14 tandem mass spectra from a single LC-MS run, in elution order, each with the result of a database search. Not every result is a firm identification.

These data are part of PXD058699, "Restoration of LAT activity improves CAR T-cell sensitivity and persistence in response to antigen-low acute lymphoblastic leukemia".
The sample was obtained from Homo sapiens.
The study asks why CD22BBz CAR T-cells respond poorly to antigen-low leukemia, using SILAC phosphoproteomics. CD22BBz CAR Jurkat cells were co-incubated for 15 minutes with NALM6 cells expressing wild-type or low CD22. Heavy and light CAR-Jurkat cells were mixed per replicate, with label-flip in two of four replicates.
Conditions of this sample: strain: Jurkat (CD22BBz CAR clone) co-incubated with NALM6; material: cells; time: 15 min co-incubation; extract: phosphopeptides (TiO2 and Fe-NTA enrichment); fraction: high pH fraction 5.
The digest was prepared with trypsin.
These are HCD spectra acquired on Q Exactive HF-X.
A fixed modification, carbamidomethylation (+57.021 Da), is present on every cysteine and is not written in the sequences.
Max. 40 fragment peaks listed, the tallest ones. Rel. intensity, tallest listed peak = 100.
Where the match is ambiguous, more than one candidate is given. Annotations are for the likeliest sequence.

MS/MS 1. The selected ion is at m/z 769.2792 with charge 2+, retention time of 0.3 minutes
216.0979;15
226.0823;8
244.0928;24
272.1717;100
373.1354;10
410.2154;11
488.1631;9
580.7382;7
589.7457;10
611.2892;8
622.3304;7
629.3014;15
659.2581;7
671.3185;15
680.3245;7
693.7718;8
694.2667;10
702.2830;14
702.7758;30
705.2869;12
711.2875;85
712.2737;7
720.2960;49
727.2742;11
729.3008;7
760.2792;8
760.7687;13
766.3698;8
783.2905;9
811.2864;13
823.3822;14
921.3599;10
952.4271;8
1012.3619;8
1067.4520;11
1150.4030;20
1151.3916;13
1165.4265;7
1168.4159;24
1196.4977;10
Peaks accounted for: a(2) = 216.0979; b(2)-H2O = 226.0823; b(2) = 244.0928; y(2) = 272.1717; b(3) = 373.1354; b(4) = 488.1631; y(6)-H3PO4 = 629.3014; p-H3PO4++ = 720.2960; y(6) = 727.2742; p-H2O++ = 760.2792; p-NH3++ = 760.7687; a(7) = 783.2905; b(7) = 811.2864; y(8)-H3PO4 = 823.3822; y(8) = 921.3599; y(9)-H3PO4 = 952.4271; b(9) = 1012.3619; y(10)-H3PO4 = 1067.4520; y(10) = 1165.4265; b(11)-H3PO4 = 1168.4159; y(11)-H3PO4 = 1196.4977
Suggested sequence: NEEDEGHSNSS(ph)PR [0.95]
Chemical formula: C55H85N20O30P
Bond coverage: 7 of 12
Precursor neutral mass: 1536.544 Da

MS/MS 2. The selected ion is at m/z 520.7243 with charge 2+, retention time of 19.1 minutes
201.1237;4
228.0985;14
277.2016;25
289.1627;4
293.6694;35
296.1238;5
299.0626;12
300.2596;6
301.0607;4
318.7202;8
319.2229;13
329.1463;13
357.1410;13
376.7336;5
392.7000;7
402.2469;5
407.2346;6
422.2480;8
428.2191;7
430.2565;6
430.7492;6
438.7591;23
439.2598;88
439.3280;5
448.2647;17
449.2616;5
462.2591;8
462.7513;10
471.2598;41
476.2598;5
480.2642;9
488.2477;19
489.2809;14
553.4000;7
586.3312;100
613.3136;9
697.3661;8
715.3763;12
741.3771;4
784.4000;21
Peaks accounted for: int(SL) = 201.1237; b(3)-H3PO4 = 228.0985; y(2) = 289.1627; y(5)++ = 293.6694; b(4)-H3PO4 = 357.1410; y(7)-H3PO4++ = 392.7000; y(3) = 402.2469; y(8)-H3PO4++ = 428.2191; y(4) = 489.2809; y(5) = 586.3312; y(6)-H2O = 697.3661; y(6) = 715.3763; y(7)-H3PO4 = 784.4000
Suggested sequence: SAS(ph)EPSLNR [0.98]
Chemical formula: C38H66N13O19P
Bond coverage: 5 of 8
Precursor neutral mass: 1039.434 Da

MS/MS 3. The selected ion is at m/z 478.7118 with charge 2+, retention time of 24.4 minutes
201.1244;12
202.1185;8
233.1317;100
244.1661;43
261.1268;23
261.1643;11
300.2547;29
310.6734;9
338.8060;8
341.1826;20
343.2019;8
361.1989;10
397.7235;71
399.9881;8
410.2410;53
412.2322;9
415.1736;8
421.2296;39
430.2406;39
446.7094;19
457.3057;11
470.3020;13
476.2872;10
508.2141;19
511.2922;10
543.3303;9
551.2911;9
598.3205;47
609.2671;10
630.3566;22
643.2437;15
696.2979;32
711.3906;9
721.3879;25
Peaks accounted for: int(IS) = 201.1244; a(2) = 233.1317; y(2) = 244.1661; b(2) = 261.1268; y(4)-H3PO4 = 410.2410; y(4) = 508.2141; y(5)-H3PO4 = 511.2922; y(6)-H3PO4 = 598.3205; y(5) = 609.2671; y(6) = 696.2979
Suggested sequence: M(ox)ISTPS(ph)PK [0.98]
Chemical formula: C37H66N9O16PS
Bond coverage: 4 of 7
Precursor neutral mass: 955.409 Da

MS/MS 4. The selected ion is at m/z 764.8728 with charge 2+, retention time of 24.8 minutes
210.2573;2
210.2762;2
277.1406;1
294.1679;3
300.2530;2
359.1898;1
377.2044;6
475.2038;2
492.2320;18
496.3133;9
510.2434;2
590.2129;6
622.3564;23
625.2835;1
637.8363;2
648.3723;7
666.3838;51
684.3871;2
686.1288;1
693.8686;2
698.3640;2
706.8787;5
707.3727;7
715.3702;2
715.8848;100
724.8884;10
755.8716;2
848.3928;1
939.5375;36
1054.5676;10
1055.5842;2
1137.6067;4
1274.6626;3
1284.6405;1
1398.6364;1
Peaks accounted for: b(2)-NH3 = 277.1406; b(2) = 294.1679; b(3)-H3PO4 = 377.2044; b(4)-H3PO4 = 492.2320; b(4) = 590.2129; y(12)-H3PO4++ = 637.8363; p-H3PO4++ = 715.8848; p-H2O++ = 755.8716; y(9) = 939.5375; y(10) = 1054.5676; y(11)-H3PO4 = 1137.6067; y(12)-H3PO4 = 1274.6626
Suggested sequence: RHT(ph)DPVQLQAAGR [0.90]
Chemical formula: C60H102N23O22P
Bond coverage: 3 of 12
Precursor neutral mass: 1527.731 Da

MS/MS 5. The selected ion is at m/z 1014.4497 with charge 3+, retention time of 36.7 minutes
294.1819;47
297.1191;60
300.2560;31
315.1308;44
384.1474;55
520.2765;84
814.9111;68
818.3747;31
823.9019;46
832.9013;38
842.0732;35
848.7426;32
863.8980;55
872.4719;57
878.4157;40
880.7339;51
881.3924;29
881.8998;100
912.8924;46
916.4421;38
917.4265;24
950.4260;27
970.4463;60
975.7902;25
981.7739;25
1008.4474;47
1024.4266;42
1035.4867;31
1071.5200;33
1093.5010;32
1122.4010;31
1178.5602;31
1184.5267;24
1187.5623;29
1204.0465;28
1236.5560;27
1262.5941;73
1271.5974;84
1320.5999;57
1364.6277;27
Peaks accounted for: y(2) = 294.1819; b(3)-H2O = 297.1191; b(3) = 315.1308; y(4) = 520.2765; y(16)-H3PO4++ = 832.9013; b(18)-NH3++ = 863.8980; y(16)++ = 881.8998; y(17)++ = 950.4260; p-H2O+++ = 1008.4474; y(22)-NH3++ = 1184.5267; y(23)-H3PO4++ = 1187.5623; y(23)++ = 1236.5560; y(12)-H3PO4 = 1271.5974; y(25)++ = 1320.5999
Suggested sequence: EGQSPASQAGTQHPPAQATAHSQSS(ph)PEFK [0.45] / EGQSPASQAGTQHPPAQATAHS(ph)QSSPEFK [0.25] / EGQSPASQAGTQHPPAQATAHSQS(ph)SPEFK [0.15] / EGQSPASQAGTQHPPAQAT(ph)AHSQSSPEFK [0.05]
These differ only in where the modification sits.
Precursor neutral mass: 3040.327 Da

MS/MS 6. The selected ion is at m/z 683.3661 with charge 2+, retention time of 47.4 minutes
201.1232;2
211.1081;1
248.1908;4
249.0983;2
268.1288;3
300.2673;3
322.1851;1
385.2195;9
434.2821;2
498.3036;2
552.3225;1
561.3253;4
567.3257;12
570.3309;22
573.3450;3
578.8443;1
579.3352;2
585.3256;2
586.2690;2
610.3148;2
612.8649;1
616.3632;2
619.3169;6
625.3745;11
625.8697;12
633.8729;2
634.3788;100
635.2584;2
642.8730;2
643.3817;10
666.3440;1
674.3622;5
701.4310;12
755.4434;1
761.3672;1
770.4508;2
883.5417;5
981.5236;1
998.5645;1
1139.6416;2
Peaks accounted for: b(3) = 385.2195; b(4) = 498.3036; b(10)-H3PO4++ = 561.3253; b(5)-H3PO4 = 567.3257; b(10)++ = 610.3148; p-H3PO4++ = 634.3788; p-H2O++ = 674.3622; y(6) = 701.4310; y(7)-H3PO4 = 770.4508; y(8)-H3PO4 = 883.5417; y(9)-H3PO4 = 998.5645
Suggested sequence: RIDIS(ph)PSTLRK [0.98]
Chemical formula: C55H101N18O20P
Bond coverage: 4 of 10
Precursor neutral mass: 1364.718 Da

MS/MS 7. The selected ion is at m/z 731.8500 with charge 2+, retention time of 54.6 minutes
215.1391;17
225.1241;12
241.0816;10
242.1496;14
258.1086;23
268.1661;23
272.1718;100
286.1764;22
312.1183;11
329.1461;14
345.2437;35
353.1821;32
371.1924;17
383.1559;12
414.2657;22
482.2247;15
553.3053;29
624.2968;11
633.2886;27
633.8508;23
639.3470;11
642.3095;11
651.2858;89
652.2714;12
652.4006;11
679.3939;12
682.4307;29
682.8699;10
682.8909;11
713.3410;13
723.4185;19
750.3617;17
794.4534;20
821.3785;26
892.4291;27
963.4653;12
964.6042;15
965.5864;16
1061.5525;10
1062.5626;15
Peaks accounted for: a(2) = 215.1391; b(2)-H2O = 225.1241; int(LQ) = 242.1496; int(QE) = 258.1086; int(AVP) = 268.1661; y(2) = 272.1718; int(QEA) = 329.1461; b(3)-H2O = 353.1821; b(3) = 371.1924; b(4)-H2O = 482.2247; y(5)-H3PO4 = 553.3053; b(6)-H2O = 624.2968; b(6) = 642.3095; y(5) = 651.2858; b(7) = 713.3410; y(7)-H3PO4 = 723.4185; y(6) = 750.3617; y(8)-H3PO4 = 794.4534; y(8) = 892.4291; y(9) = 963.4653
Suggested sequence: ELQEAAAVPTT(ph)PR [0.90] / ELQEAAAVPT(ph)TPR [0.05]
These differ only in where the modification sits.
Chemical formula: C59H100N17O24P
Bond coverage: 7 of 12
Precursor neutral mass: 1461.685 Da

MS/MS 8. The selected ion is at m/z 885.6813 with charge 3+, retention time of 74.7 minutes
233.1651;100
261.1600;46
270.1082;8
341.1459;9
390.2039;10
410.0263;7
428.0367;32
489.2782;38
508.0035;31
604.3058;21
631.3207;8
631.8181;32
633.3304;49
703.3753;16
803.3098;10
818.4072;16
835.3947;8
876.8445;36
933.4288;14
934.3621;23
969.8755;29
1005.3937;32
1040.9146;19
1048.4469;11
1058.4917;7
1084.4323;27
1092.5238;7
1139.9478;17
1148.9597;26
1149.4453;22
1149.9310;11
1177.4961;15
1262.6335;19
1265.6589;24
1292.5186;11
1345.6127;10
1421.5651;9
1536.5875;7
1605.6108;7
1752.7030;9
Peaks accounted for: a(2) = 233.1651; b(2) = 261.1600; b(3) = 390.2039; y(4) = 489.2782; y(5) = 604.3058; y(6) = 703.3753; y(14)-H3PO4++ = 803.3098; y(7) = 818.4072; y(15)-H3PO4++ = 876.8445; y(8) = 933.4288; y(16)-H3PO4++ = 934.3621; y(17)-H3PO4++ = 969.8755; y(18)-H3PO4++ = 1005.3937; y(19)-H3PO4++ = 1040.9146; y(9) = 1048.4469; y(20)-H3PO4++ = 1084.4323; y(21)-H3PO4++ = 1148.9597; y(10) = 1177.4961; y(11) = 1292.5186; y(12) = 1421.5651; y(13) = 1536.5875; y(14)-H3PO4 = 1605.6108; y(15)-H3PO4 = 1752.7030
Suggested sequence: FLESAAADFS(ph)DEDEDDDVDGREK [0.99]
Chemical formula: C106H156N27O51P
Bond coverage: 12 of 22
Precursor neutral mass: 2654.022 Da

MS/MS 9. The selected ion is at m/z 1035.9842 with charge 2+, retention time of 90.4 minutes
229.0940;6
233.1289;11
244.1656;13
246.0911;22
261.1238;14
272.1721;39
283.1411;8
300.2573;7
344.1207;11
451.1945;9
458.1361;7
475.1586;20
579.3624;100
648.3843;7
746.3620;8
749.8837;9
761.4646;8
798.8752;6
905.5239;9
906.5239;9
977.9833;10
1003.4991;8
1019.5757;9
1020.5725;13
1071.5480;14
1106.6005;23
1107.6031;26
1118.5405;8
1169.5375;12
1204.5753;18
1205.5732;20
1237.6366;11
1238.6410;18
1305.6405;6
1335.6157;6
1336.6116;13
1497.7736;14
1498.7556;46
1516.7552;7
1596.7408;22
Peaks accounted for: y(2) = 244.1656; b(3) = 283.1411; b(5)-NH3 = 451.1945; y(9)-H3PO4 = 1071.5480; y(9) = 1169.5375; y(11)-H3PO4 = 1305.6405
Suggested sequence: QGPGQSLSFPENYQT(ph)LPK [0.60] / something else [0.40]
Precursor neutral mass: 2069.954 Da

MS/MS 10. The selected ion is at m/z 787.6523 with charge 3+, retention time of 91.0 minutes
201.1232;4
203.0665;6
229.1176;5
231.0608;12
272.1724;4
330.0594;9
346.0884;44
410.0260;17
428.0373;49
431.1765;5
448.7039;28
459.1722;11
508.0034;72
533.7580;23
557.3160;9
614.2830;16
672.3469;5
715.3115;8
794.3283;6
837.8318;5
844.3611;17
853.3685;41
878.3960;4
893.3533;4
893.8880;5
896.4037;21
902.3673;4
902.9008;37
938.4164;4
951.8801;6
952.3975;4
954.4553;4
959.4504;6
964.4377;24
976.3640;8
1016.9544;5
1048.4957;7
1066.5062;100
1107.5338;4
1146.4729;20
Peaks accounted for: a(2) = 203.0665; b(2) = 231.0608; y(2) = 272.1724; b(3) = 346.0884; a(4) = 431.1765; b(4) = 459.1722; y(4) = 557.3160; y(10)-H3PO4++ = 614.2830; y(5) = 672.3469; y(12)-H3PO4++ = 715.3115; y(13)++ = 837.8318; y(14)-H3PO4++ = 853.3685; y(14)-H2O++ = 893.3533; y(14)++ = 902.3673; y(15)-H3PO4++ = 902.9008; y(15)++ = 951.8801; y(16)-H3PO4++ = 959.4504; y(17)-H3PO4++ = 1016.9544
Suggested sequence: DDDLVEFSDLES(ph)EDDERPR [0.95]
Chemical formula: C93H142N25O45P
Bond coverage: 8 of 18
Precursor neutral mass: 2359.935 Da

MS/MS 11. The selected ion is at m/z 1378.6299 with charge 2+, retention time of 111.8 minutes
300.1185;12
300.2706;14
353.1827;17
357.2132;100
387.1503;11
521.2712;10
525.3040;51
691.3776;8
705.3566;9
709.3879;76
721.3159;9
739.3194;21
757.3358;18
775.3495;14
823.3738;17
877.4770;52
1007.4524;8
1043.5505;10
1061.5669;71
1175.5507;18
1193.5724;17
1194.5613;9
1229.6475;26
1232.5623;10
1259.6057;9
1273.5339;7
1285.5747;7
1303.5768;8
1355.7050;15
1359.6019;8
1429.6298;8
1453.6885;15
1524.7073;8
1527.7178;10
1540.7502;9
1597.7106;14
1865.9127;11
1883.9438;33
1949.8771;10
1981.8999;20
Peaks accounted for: int(PSD) = 300.1185; int(PAPS) = 353.1827; y(4) = 357.2132; int(SPSD) = 387.1503; int(PAPSPA) = 521.2712; y(6) = 525.3040; y(8)-H2O = 691.3776; y(8) = 709.3879; b(8)-H2O = 757.3358; b(8) = 775.3495; y(10) = 877.4770; y(12)-H2O = 1043.5505; y(12) = 1061.5669; y(14) = 1229.6475; b(12) = 1232.5623; b(13)-H2O = 1285.5747; b(13) = 1303.5768; y(16)-H3PO4 = 1355.7050; b(15)-H3PO4 = 1429.6298; y(16) = 1453.6885; y(17) = 1524.7073; b(17)-H3PO4 = 1597.7106; y(21)-H3PO4 = 1883.9438; b(21)-H3PO4 = 1949.8771; y(21) = 1981.8999
Suggested sequence: STSPSDSLPCSLAGS(ph)PAPSPAPSPAPAGL [0.90]
Chemical formula: C114H183N30O45PS
Bond coverage: 9 of 28
Precursor neutral mass: 2755.245 Da

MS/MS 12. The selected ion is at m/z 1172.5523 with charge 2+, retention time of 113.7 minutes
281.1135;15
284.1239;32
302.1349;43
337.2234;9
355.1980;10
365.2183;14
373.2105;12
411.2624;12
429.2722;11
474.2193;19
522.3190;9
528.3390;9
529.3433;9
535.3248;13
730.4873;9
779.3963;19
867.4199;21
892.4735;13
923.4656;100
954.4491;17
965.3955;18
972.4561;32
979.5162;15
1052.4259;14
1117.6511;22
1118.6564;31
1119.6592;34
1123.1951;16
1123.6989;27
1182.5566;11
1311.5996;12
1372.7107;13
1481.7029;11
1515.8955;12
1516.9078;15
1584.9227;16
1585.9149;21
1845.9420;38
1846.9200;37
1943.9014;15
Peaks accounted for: b(3)-H2O = 284.1239; b(3) = 302.1349; int(PGPL) = 365.2183; y(4) = 474.2193; int(PGPLGI) = 535.3248; y(8)-H3PO4 = 867.4199; y(18)-H3PO4++ = 923.4656; y(9)-H3PO4 = 954.4491; y(8) = 965.3955; y(18)++ = 972.4561; y(9) = 1052.4259; y(11)-H3PO4 = 1182.5566; y(12)-H3PO4 = 1311.5996; y(14)-H3PO4 = 1481.7029; y(18) = 1943.9014
Suggested sequence: ETAVPGPLGIEDISPNLS(ph)PDDK [0.90]
Chemical formula: C98H159N24O40P
Bond coverage: 5 of 21
Precursor neutral mass: 2343.090 Da

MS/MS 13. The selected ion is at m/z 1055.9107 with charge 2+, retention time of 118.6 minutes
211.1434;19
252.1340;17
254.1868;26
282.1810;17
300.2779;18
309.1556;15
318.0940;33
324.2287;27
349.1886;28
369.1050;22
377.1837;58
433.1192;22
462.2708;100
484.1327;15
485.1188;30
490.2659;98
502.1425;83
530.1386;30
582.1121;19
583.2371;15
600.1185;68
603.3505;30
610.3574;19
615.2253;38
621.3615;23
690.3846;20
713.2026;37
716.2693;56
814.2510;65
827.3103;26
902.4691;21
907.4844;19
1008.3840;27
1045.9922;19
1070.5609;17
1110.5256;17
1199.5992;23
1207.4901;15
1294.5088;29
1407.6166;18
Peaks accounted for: int(PL) = 211.1434; int(APL) = 282.1810; y(3)-H3PO4 = 318.0940; int(PLL) = 324.2287; b(4)-H2O = 377.1837; y(4)-H3PO4 = 433.1192; b(5)-H2O = 490.2659; y(5)-H3PO4 = 600.1185; b(6)-H2O = 603.3505; int(PLLSAQ) = 610.3574; b(6) = 621.3615; b(7)-H2O = 690.3846; y(6)-H3PO4 = 713.2026; y(7)-H3PO4 = 814.2510; b(9) = 907.4844; b(10) = 1070.5609; b(11) = 1199.5992
Suggested sequence: EPAPLLSAQYETLS(ph)DS(ph)DD [0.85] / something else [0.15]
Chemical formula: C83H129N19O41P2
Bond coverage: 4 of 17
Precursor neutral mass: 2109.807 Da

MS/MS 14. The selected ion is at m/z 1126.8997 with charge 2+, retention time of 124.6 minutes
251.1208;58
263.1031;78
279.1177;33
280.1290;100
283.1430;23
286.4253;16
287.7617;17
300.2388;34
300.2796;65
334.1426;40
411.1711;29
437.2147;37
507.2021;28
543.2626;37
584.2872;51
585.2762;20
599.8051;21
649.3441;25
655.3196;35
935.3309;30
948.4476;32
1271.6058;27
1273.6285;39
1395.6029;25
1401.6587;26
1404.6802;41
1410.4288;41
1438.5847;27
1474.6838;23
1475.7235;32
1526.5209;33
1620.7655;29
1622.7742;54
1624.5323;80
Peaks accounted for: y(2)-NH3 = 263.1031; y(2) = 280.1290; a(2) = 283.1430; int(DFA) = 334.1426; y(3) = 411.1711; b(11) = 1410.4288; b(13)-H3PO4 = 1526.5209; b(13) = 1624.5323
Suggested sequence: YFAES(ph)DEEEDDVDFAMFN [0.60] / something else [0.40]
Precursor neutral mass: 2251.785 Da